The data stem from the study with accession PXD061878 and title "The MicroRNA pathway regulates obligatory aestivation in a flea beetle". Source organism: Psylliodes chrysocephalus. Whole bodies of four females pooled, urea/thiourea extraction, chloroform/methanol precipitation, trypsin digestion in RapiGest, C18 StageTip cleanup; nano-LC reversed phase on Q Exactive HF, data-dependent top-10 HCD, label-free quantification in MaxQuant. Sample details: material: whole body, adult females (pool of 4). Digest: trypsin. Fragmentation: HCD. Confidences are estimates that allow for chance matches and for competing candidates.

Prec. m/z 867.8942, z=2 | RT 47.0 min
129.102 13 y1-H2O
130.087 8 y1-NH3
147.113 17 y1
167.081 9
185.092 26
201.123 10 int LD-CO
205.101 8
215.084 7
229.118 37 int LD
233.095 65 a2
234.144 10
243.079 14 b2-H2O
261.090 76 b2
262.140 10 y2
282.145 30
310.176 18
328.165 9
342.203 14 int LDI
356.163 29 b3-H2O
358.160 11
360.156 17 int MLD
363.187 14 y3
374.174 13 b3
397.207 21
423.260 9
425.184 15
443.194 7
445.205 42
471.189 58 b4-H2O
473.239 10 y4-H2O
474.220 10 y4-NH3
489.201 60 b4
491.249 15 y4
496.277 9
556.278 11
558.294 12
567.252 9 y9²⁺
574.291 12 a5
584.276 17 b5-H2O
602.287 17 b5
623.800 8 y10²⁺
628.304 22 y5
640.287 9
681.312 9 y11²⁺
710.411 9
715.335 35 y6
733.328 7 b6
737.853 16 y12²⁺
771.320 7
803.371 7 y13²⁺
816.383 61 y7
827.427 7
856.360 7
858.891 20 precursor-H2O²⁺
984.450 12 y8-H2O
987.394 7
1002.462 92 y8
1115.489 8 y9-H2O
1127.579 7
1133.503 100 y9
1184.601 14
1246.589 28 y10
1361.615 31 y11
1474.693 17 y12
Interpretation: EMLDIMWTSHQTDK
Confidence: secure
Competing matches: none
PTMs: none | Molecular formula: C74H115N19O25S2 | Calculated mass: 1733.7753 Da | Mass error: -0.8 ppm | Bond coverage: 13 of 13 | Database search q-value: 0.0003 | Neutral mass: 1733.774 Da | Residues the ladder does not order: none